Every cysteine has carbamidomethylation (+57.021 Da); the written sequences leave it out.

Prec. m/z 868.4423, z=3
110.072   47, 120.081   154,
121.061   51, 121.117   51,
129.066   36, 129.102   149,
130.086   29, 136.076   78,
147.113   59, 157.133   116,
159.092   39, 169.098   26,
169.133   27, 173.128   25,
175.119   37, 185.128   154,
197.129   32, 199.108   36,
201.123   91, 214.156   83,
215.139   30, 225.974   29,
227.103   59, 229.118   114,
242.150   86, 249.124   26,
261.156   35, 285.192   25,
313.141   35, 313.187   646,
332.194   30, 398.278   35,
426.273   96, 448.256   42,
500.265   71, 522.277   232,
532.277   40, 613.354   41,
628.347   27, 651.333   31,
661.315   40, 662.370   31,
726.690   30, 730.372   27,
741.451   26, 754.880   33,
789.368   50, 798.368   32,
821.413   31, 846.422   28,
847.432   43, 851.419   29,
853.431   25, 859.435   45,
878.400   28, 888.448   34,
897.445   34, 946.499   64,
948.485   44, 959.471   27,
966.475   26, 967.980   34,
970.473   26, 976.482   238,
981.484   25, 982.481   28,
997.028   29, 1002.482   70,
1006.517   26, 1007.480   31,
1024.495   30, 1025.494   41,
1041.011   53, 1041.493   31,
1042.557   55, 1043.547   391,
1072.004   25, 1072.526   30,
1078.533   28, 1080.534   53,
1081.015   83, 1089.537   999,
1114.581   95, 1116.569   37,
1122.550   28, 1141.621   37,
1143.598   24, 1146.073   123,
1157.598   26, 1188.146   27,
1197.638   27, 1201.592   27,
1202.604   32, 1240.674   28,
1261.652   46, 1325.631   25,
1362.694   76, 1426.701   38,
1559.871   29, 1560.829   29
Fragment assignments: none made
Rank 1: not identified

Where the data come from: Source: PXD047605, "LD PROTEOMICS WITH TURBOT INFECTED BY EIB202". The specimen is from Scophthalmus maximus. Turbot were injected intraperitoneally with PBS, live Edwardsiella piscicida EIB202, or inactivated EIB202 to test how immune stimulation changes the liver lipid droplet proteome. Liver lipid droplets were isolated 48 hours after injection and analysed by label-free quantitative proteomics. Recorded for this sample: material: liver lipid droplets; time: 48 hours post-injection; treatment: PBS injection (control). Protease: trypsin. Fragmentation was carried out by HCD, with Q Exactive HF as the instrument.